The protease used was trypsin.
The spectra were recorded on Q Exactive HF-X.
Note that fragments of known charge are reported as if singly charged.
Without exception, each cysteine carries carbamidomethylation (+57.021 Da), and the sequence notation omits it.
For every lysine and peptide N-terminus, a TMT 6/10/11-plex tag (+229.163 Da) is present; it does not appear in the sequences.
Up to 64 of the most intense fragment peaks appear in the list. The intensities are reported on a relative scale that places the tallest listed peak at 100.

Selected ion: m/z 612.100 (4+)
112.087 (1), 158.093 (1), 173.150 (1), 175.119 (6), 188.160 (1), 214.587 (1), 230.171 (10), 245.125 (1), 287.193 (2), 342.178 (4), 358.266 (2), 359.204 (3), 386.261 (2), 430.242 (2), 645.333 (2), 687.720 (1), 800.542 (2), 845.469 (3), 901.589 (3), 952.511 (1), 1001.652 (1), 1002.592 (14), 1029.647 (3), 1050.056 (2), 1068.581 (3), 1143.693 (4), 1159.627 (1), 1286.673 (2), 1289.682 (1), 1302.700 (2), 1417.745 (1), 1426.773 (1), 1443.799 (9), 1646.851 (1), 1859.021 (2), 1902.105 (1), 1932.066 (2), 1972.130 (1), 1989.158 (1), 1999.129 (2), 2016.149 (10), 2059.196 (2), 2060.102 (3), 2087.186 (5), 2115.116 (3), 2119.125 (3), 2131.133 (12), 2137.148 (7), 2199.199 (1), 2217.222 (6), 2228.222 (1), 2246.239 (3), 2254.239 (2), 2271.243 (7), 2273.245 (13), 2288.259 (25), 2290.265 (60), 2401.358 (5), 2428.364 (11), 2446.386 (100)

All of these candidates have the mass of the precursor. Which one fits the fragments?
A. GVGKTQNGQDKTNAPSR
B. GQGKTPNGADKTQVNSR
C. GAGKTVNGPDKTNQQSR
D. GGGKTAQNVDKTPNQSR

A, peptide GVGKTQNGQDKTNAPSR. Ion types: b and y; matched: 16 for A, 3 for B, 5 for C and 3 for D.

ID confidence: 99%
Explained peaks: y7 = 1002.592 | tag ion = 230.171 | b13 = 2016.149 | b10 = 1443.799 | y1 = 175.119 | b14 = 2087.186 | y3-NH3 = 342.178 | b7 = 1143.693 | y3 = 359.204 | b6 = 1029.647 | b5 = 901.589 | b4 = 800.542 | a14 = 2059.196 | b16-NH3 = 2254.239 | b1 = 287.193 | b13-NH3 = 1999.129 | y4 = 430.242 | b2 = 386.261 | y10 = 1302.700 | y6 = 645.333 | a2 = 358.266 | a6 = 1001.652 | b12 = 1902.105 | immonium R-NH3 = 112.087 | y2-NH3 = 245.125 | b10-NH3 = 1426.773 | y1-NH3 = 158.093